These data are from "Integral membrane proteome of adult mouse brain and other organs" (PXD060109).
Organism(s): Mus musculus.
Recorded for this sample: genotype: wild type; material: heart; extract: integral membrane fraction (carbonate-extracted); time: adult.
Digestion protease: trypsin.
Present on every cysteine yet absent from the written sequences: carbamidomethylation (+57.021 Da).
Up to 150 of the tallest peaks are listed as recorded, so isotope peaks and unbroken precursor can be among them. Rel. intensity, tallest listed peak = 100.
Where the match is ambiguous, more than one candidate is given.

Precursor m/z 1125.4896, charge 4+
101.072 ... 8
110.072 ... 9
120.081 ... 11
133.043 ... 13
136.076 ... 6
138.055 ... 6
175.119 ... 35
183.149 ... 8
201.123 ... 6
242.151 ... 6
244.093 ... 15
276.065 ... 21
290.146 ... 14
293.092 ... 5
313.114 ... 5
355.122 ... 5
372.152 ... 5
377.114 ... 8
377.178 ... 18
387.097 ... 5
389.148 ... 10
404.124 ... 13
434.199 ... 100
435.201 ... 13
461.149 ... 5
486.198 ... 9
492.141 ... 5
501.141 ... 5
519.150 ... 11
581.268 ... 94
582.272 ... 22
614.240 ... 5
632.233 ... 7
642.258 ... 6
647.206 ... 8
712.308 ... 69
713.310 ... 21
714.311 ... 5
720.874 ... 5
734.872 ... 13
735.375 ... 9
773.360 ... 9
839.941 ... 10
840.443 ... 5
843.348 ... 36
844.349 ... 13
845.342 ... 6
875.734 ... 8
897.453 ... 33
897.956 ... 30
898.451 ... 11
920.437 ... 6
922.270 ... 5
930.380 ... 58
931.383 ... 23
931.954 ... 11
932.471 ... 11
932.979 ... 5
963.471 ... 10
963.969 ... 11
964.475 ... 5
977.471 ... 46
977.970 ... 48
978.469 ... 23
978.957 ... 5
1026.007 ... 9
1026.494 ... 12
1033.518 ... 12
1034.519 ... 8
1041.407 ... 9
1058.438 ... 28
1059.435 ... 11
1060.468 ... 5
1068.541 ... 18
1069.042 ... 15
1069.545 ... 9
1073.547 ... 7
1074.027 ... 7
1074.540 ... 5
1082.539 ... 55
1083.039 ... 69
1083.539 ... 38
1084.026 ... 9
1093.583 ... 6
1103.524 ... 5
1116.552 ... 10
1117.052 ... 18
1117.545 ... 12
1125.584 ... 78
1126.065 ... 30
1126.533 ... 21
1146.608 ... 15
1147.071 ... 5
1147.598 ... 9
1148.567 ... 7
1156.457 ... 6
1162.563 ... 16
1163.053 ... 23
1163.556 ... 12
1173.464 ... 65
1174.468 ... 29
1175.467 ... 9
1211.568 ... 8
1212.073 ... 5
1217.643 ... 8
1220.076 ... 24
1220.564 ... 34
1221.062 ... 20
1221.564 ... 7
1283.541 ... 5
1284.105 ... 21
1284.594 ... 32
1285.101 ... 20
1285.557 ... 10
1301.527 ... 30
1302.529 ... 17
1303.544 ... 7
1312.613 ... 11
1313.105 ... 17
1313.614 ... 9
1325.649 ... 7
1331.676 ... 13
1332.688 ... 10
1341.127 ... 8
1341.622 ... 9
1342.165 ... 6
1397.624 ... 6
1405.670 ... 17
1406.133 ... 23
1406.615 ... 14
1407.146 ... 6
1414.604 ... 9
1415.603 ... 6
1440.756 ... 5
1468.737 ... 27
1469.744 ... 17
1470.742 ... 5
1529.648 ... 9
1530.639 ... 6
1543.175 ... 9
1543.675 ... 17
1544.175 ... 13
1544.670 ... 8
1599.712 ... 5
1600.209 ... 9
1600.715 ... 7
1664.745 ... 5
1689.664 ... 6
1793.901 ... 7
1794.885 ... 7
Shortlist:
1. AREGVMEFLLANHPLDCPICDQGGECDLQDQSMMFGSDR (prob. 0.99)
Formula: C185H288N54O65S6
Calculated mass: 4497.9215 Da
Backbone bonds with an ion: 31 of 38
Protein match: NADH-ubiquinone oxidoreductase 75 kDa subunit, mitochondrial (Ndufs1, Q91VD9)
Residues: 112-150
Taxon: Mus musculus
Stretches of unproven order: A1-E7, P14-L15
Marked peaks:
175.12 y1 +R
290.15 y2 +D
377.18 y3 +S
434.20 y4 +G
581.27 y5 +F
712.31 y6 +M
843.35 y7 +M
930.38 y8 +S
1058.44 y9 +Q
1173.46 y10 +D
1301.53 y11 +Q
1414.60 y12 +L
1529.65 y13 +D
1689.66 y14 +C
845.34 y14²⁺
773.36 b7
920.44 b8 +F
1033.52 b9 +L
1146.61 b10 +L
1217.64 b11 +A
1331.68 b12 +N
1468.74 b13 +H
734.87 b13²⁺
839.94 b15²⁺ +PL
1793.90 b16 +D
897.45 b16²⁺
977.47 b17²⁺ +C
1026.01 b18²⁺ +P
1082.54 b19²⁺ +I
1162.56 b20²⁺ +C
1220.08 b21²⁺ +D
1284.11 b22²⁺ +Q
1312.61 b23²⁺ +G
1341.13 b24²⁺ +G
1543.18 b27²⁺ +ECD
1599.71 b28²⁺ +L
1041.41 y9-NH3
642.26 y11-H2O²⁺
1073.55 b19-H2O²⁺
1074.03 b19-NH3²⁺
1211.57 b21-NH3²⁺
242.15 internal-LQ
244.09 internal-DQ
276.07 internal-DC
372.15 internal-QDQ
389.15 internal-LDC
404.12 internal-CDQ
101.07 immonium Q
110.07 immonium H
120.08 immonium F
133.04 immonium C(cam)
435.20 y4 iso1
582.27 y5 iso1
713.31 y6 iso1
714.31 y6 iso2
735.38 b13²⁺ iso1
840.44 b15²⁺ iso1
844.35 y7 iso1
897.96 b16²⁺ iso1
898.45 b16²⁺ iso2
931.38 y8 iso1
977.97 b17²⁺ iso1
978.47 b17²⁺ iso2
1034.52 b9 iso1
1059.44 y9 iso1
1083.04 b19²⁺ iso1
1083.54 b19²⁺ iso2
1174.47 y10 iso1
1175.47 y10 iso2
1212.07 b21-NH3²⁺ iso1
1302.53 y11 iso1
1303.54 y11 iso2
1313.11 b23²⁺ iso1
1313.61 b23²⁺ iso2
1332.69 b12 iso1
1341.62 b24²⁺ iso1
1415.60 y12 iso1
1469.74 b13 iso1
1470.74 b13 iso2
1530.64 y13 iso1
1543.68 b27²⁺ iso1
1544.18 b27²⁺ iso2
1544.67 b27²⁺ iso3
1600.21 b28²⁺ iso1
1600.72 b28²⁺ iso2